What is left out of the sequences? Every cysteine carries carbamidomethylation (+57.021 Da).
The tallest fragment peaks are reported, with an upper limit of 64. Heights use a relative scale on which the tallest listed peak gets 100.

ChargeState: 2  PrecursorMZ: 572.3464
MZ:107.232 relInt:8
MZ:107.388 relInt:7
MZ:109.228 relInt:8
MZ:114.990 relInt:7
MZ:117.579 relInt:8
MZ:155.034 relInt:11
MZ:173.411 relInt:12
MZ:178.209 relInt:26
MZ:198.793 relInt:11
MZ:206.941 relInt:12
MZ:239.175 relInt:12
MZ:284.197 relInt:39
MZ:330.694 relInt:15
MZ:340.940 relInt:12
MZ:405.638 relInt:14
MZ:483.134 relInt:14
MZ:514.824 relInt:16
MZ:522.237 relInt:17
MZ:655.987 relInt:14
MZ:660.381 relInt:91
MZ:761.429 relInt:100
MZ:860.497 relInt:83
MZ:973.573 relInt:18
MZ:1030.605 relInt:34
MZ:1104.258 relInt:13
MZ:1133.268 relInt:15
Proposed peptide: LGLVTPQFLR
P(correct): 99%
Formula: C54H90N14O13 | Precursor mass error: -2.6 ppm | Backbone bonds with an ion: 5 of 9 | Source protein: Sec-independent protein translocase protein TatC (tatC, A5FNA6) | Taxon: Flavobacterium johnsoniae | Observed mass: 1142.678 Da
Peak annotations:
b3	284.197
y5++	330.694
y5	660.381
y6	761.429
y7	860.497
y8	973.573
y9	1030.605

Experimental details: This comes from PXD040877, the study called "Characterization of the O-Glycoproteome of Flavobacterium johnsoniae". Species of origin: Flavobacterium johnsoniae UW101. Conditions of this sample: strain: UW101; extract: SDS-PAGE gel bands, trypsin digest. The peptides result from digestion with trypsin. Instrument: Orbitrap Fusion Lumos.